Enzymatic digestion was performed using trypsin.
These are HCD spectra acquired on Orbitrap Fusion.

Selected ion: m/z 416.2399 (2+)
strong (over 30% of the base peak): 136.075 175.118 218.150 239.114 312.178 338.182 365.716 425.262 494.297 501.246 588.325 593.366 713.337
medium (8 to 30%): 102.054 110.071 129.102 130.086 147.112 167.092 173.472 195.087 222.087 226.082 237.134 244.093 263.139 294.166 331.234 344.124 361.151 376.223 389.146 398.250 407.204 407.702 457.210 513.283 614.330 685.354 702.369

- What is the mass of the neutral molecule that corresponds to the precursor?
  Evaluating 2 × (m/z − 1.00728) gives 830.465 Da.

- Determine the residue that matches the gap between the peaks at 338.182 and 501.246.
  The gap amounts to 163.064; the matching residue is tyrosine (Y) at residue mass 163.063.

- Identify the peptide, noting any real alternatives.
  THVYIAK
P(correct): 99%

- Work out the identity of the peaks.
  110.071 = imm. H, 129.102 = y(1)-H2O, 130.086 = y(1)-NH3, 136.075 = imm. Y, 147.112 = y(1), 218.150 = y(2), 237.134 = internal HV, 239.114 = b(2), 263.139 = internal VY, 331.234 = y(3), 338.182 = b(3), 365.716 = y(6)++, 376.223 = internal VYI, 494.297 = y(4), 501.246 = b(4), 513.283 = internal HVYI, 593.366 = y(5), 614.330 = b(5)